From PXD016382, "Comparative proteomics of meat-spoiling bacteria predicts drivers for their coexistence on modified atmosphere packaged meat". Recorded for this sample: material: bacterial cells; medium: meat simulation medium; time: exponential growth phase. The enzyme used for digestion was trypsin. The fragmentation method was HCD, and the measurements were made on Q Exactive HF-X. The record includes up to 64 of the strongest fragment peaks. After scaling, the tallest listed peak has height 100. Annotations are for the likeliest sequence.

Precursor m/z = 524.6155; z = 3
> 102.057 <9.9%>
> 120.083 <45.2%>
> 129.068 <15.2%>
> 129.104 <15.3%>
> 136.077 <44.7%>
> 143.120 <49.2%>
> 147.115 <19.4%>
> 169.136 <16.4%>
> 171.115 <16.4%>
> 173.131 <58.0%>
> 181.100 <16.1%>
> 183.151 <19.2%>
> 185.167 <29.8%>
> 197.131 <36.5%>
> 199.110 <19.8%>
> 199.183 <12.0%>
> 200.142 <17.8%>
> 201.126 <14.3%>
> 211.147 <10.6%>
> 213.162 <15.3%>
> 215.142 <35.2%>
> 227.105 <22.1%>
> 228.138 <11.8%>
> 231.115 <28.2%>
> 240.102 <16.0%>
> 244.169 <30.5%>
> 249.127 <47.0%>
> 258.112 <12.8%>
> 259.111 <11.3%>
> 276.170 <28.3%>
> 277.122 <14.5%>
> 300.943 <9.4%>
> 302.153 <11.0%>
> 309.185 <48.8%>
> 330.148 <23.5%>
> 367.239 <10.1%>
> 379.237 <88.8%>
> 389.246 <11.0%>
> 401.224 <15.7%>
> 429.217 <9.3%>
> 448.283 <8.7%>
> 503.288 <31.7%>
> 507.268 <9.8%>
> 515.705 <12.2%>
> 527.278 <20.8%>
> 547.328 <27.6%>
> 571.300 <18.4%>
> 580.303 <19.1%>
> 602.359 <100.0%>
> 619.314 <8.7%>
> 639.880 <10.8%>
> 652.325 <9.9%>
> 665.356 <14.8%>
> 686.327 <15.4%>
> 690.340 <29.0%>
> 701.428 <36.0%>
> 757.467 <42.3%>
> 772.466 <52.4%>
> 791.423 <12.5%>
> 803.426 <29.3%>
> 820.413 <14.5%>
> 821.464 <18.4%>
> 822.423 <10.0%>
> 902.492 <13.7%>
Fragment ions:
y4	527.278
y5 +Y	690.340
y6 +I	803.426
y7 +V	902.492
y9^2+ +EQ	580.303
y11^2+ +GI	665.356
y8-NH3^2+	507.268
y9-H2O^2+	571.300
a1	102.057
a2	215.142
Y immonium	136.077
Proposed sequence: EIGIEQVIYHQSR
Reliability: high
Chemical formula: C69H110N20O22
Precursor mass error: +9.1 ppm
Bond coverage: 6 of 12
Measured neutral mass: 1570.825 Da
Order not fixed by the main ion series: E1-I2, G3-I4, E5-Q6, H10-R13
Probably co-isolated: EFAVVNLEK, charge 2, m/z 524.80; its peaks: y1 147.115, b2 277.122, y3 389.246, y4 503.288, y5 602.359, y6 701.428, y7 772.466